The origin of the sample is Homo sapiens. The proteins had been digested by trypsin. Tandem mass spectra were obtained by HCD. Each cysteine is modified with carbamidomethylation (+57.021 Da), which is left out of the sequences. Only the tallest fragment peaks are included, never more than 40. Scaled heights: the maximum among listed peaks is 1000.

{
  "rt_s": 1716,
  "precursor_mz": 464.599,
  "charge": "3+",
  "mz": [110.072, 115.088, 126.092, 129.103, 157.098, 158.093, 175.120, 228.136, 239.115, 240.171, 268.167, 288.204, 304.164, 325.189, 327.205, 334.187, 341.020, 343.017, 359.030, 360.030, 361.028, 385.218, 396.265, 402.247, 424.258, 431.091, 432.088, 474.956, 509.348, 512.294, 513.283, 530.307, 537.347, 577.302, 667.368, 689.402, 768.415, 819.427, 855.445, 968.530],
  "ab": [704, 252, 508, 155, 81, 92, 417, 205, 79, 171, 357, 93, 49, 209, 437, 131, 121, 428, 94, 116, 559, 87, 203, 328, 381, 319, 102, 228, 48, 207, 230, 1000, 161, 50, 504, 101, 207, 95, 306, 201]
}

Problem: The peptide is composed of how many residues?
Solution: Length: 12 residues.

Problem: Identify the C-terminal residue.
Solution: That is arginine (R).

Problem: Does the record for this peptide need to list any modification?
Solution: Modified: yes (acetylation on the N-terminus).

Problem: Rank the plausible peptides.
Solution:
* [Acetyl]-PKGVLSTHQNIR (0.99)

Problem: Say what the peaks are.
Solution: y4+ = 530.31, imm H = 110.07, y5+ = 667.37, y1+ = 175.12, b4+ = 424.26, b2+ = 268.17, y3+ = 402.25, y7+ = 855.45, y4-NH3+ = 513.28, b3+ = 325.19, y6+ = 768.42, y4-H2O+ = 512.29, internal NI = 228.14, a4+ = 396.27, y8+ = 968.53, a2+ = 240.17, b5+ = 537.35, internal GV-CO = 129.10, y5++ = 334.19, y2+ = 288.20, y1-NH3+ = 158.09, y3-NH3+ = 385.22, internal GV = 157.10, internal TH = 239.12, a5+ = 509.35

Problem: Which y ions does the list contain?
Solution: y1, y2, y3, y4, y5, y6, y7 and y8.

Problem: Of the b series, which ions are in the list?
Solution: b2, b3, b4 and b5.

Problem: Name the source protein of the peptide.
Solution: Malonate--CoA ligase ACSF3, mitochondrial (ACSF3, Q4G176), residues 209 to 220.

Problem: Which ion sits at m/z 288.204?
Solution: The ion y2+ gives the peak at m/z 288.204; it corresponds to the last 2 residues (IR), charge 1+.